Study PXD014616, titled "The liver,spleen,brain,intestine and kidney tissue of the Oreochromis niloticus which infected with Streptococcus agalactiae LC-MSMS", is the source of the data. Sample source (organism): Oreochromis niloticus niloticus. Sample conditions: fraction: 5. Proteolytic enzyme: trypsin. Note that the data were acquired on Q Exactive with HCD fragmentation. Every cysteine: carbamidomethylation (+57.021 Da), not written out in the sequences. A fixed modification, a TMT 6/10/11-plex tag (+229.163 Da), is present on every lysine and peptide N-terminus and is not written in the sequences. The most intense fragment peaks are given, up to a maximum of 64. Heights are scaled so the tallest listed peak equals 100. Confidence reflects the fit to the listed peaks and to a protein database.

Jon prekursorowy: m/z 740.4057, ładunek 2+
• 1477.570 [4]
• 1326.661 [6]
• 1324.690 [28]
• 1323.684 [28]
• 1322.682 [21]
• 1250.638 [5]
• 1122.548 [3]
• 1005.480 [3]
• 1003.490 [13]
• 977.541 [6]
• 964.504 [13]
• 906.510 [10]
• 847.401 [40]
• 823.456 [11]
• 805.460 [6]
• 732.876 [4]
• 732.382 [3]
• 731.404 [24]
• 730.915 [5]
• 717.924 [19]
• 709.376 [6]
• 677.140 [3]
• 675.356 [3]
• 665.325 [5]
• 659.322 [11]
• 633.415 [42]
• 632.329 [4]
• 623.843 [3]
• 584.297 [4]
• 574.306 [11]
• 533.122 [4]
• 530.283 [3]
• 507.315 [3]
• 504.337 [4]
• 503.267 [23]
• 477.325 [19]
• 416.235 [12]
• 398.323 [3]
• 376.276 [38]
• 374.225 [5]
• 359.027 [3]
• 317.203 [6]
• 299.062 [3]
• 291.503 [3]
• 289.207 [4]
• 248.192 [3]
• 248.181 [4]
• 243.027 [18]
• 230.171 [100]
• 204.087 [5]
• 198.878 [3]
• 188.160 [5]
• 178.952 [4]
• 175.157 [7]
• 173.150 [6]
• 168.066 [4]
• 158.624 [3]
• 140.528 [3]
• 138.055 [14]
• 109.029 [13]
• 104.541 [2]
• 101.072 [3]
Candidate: SGEATGDGVTK
Conf.: 0.99
Modifications: only the fixed ones
Elemental formula: C56[13C]8H108N14[15N]2O23
Precursor error: -0.9 ppm
Bond coverage: 9 of 10
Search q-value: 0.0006
Source protein: Methyl-CpG-binding protein 2 (mecp2, A0A669B400)
Position in protein: 432-442
Stretches of unproven order: G8-V9
Peak annotations:
230.171 tag ion
289.207 a1
317.203 b1
374.225 b2
376.276 y1
477.325 y2
503.267 b3
574.306 b4
633.415 y4
675.356 b5
731.404 prec-H2O²⁺
732.382 b6
805.460 y6
847.401 b7
906.510 y7
977.541 y8
1003.490 b9